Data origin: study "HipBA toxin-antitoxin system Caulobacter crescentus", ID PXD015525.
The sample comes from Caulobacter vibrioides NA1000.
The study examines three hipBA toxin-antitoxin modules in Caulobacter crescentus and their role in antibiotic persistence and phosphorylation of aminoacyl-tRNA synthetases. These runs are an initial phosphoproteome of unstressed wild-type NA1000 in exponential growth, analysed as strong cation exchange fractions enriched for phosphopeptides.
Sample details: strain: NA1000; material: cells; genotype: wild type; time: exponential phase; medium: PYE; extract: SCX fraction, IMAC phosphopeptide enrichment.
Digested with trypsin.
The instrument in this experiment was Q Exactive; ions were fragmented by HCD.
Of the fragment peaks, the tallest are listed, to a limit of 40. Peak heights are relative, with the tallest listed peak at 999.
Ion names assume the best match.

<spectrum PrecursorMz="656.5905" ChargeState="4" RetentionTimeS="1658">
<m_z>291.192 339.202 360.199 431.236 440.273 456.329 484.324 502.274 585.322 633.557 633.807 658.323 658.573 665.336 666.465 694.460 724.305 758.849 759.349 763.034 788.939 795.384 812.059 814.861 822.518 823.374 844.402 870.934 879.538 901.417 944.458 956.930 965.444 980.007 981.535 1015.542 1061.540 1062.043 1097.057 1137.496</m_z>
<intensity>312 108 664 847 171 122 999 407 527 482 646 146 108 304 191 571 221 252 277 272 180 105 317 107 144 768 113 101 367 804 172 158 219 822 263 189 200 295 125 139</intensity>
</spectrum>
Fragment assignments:
y4 360.199
y5 +A 431.236
y6 +A 502.274
y7 +Y 665.336
y14^2 758.849
y15^2 +E 823.374
y17^2 +GV 901.417
y18^2 +Q 965.444
b4 484.324
b5^2 +P 291.192
b6 +L 694.460
b7 +Q 822.518
b8 +G 879.538
b8^2 440.273
b17^2 980.007
b18^2 +Y 1061.540
b19^2 +A 1097.057
y15-NH3^2 814.861
y18-NH3^2 956.930
a4 456.329
a6 666.465
internal PLQ 339.202
y14^2 13C 759.349
b18^2 13C 1062.043
Candidate: TRLIPLQGVENFRDFGDYAAGAGR [0.90]
Modifications: none; Calculated monoisotopic mass: 2622.3303 Da; Precursor mass error: +1.0 ppm; Share of listed intensity explained: 70%; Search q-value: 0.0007; Source protein: Protein tyrosine phosphatase (CCNA_03050, A0A0H3CC46); Protein positions: 2-25; Species: Caulobacter vibrioides; Observed mass: 2622.333 Da; Stretches of unproven order: T1-I4, N11-D17, G21-R24